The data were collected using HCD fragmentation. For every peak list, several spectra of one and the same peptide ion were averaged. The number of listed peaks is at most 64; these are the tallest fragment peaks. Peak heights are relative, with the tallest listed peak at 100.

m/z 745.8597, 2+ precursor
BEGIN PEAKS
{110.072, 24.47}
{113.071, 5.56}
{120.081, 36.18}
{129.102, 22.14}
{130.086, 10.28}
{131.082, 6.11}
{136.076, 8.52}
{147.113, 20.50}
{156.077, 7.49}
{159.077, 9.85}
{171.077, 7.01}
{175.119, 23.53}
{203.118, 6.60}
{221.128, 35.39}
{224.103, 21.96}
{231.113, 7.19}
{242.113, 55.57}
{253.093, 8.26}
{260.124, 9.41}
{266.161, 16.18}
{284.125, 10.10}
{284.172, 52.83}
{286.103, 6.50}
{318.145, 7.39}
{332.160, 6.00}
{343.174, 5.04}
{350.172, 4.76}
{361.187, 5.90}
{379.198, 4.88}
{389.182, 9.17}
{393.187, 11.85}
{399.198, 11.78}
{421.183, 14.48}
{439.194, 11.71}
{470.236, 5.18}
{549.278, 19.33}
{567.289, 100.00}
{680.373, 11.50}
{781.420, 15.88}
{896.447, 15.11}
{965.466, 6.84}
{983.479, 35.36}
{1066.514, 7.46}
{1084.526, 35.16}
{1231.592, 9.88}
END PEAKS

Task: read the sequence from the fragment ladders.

Precursor: m/z 745.8597; charge: 2+; neutral mass: 1489.705 Da.

From the C-terminus, the y series, with water plus one proton (19.018) as its origin:
y1 147.113: +128.095 = K
y2 284.172: +137.059 = H
y3 399.198: +115.026 = D
y4 470.236: +71.038 = A
y5 567.289: +97.053 = P
y6 680.373: +113.084 = L/I
y7 781.420: +101.047 = T
y8 896.447: +115.027 = D
y9 983.479: +87.032 = S
y10 1084.526: +101.047 = T
y11 1231.592: +147.066 = F
From the last y ion to the intact peptide (MH+): 259.12 = a gap consistent with C + R, or K + M

The b ladder begins at 1.007 (a proton) and is read from the N-terminus:
b2 159.077: +158.070 = a gap consistent with A + S, or G + T
b3 260.124: +101.047 = T

Partial sequence: <158.070>TFTSDTLPADHK. L stands for leucine or isoleucine, which have the same mass.

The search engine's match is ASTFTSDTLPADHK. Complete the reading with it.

AS accounts for the 158.070 gap (calc. 158.069).
Total: 1489.705 Da calculated, 1489.705 Da from the precursor.

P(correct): 99%
Assignments: 110.072 -> Imm-H, 120.081 -> Imm-F, 129.102 -> y1-18, 130.086 -> y1-17, 131.082 -> a2, 147.113 -> y1, 159.077 -> b2, 242.113 -> b3-18, 253.093 -> internal DH, 260.124 -> b3, 266.161 -> y2-18, 284.125 -> internal PAD, 284.172 -> y2, 332.160 -> internal TFT-18, 350.172 -> internal TFT, 389.182 -> b4-18, 399.198 -> y3, 421.183 -> internal PADH, 470.236 -> y4, 549.278 -> y5-18, 567.289 -> y5, 680.373 -> y6, 781.420 -> y7, 896.447 -> y8, 965.466 -> y9-18, 983.479 -> y9, 1066.514 -> y10-18, 1084.526 -> y10, 1231.592 -> y11